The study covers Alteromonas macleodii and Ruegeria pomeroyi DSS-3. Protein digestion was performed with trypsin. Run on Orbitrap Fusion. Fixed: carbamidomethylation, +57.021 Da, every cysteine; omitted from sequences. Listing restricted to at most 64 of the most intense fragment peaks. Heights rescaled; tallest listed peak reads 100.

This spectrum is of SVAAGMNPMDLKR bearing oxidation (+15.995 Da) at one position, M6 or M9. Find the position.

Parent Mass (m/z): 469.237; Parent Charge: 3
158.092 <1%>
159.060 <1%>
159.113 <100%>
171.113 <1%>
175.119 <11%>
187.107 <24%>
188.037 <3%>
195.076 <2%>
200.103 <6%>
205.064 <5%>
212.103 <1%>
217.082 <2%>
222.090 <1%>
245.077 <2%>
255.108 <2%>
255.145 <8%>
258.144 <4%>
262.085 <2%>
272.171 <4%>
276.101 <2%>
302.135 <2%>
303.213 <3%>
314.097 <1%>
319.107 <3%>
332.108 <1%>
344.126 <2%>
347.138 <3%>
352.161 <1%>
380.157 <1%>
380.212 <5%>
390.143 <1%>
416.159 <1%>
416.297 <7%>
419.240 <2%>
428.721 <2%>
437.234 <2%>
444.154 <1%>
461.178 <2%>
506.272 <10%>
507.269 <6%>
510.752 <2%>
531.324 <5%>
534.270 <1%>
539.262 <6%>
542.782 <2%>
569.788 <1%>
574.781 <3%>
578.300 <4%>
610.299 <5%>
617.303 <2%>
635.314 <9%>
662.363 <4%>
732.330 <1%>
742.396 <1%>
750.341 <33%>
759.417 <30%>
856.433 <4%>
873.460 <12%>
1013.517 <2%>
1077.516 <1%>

The ions y6++ at 380.212, y6+ at 759.417 and y7+ at 873.460 fit M6 and not M9. The modification sits at M6, so the peptide is SVAAGM(+15.99)NPMDLKR.

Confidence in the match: high, 99%
Fragment annotation:
a2+ 159.113
y6+ 759.417
b2+ 187.107
y7+ 873.460
y1+ 175.119
y3+ 416.297
internal AAG 200.103
y9++ 539.262
y4+ 531.324
internal GM(+15.99) 205.064
y11++ 610.299
y6++ 380.212
y7-NH3+ 856.433
b3+ 258.144
y11-CH4SO++ 578.300
y5+ 662.363
y10++ 574.781
internal AAGM(+15.99) 347.138
internal GM(+15.99)N 319.107
y2+ 303.213
internal AGM(+15.99) 276.101
y10-CH4SO++ 542.782
y7++ 437.234
y9-CH4SO+ 1013.517
internal PMD 344.126
y8++ 510.752
internal M(+15.99)N 262.085
y7-NH3++ 428.721
y9+ 1077.516
internal NP 212.103
y6-NH3+ 742.396
y1-NH3+ 158.092
internal AGM(+15.99)N 390.143
internal VA 171.113
internal GM(+15.99)NP 416.159
Likely interfering peptide: SVDESFPR (2+), giving y2+ 272.171, b3+ 302.135, y3+ 419.240, y4+ 506.272, y5+ 635.314, y6+ 750.341